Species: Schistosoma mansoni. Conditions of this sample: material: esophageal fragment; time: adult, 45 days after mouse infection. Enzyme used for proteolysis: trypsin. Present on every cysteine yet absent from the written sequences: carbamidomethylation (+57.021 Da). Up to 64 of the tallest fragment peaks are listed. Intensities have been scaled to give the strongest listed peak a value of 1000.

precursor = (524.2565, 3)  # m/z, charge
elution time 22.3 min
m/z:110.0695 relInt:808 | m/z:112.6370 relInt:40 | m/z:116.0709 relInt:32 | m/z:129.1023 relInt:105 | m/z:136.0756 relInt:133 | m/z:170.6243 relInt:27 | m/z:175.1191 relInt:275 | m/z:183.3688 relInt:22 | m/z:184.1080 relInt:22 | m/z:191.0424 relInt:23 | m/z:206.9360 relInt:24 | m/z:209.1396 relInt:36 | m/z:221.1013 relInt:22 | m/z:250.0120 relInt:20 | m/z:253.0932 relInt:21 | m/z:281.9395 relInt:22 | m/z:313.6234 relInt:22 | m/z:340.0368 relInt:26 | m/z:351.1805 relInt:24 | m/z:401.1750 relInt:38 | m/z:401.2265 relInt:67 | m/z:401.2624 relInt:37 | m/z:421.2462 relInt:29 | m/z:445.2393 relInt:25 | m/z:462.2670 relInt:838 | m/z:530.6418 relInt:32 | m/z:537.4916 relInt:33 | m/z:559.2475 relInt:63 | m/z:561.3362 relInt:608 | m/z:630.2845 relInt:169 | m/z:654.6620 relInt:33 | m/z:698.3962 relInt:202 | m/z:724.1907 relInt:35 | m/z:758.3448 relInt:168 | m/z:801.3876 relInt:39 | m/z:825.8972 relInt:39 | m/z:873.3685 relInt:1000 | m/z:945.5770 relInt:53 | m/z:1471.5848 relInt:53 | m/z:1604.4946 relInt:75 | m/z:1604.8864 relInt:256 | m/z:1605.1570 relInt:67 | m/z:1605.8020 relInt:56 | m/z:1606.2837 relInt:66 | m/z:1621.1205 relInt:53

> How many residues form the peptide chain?
It contains 15 residues.

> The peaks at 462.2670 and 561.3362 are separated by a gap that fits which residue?
The gap comes to 99.0692. The residue that fits is valine (V), residue mass 99.0684.

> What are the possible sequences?
DRDTAAAGDHVSSIR
ID confidence: very strong, 99%

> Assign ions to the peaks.
| m/z | ion |
|---|---|
| 175.1191 | y1 |
| 462.2670 | y4 |
| 561.3362 | y5 |
| 698.3962 | y6 |
| 559.2475 | b5 |
| 630.2845 | b6 |
| 758.3448 | b8 |
| 873.3685 | b9 |
| 445.2393 | y4-NH3 |
| 253.0932 | int. DH |
| 110.0695 | immonium H |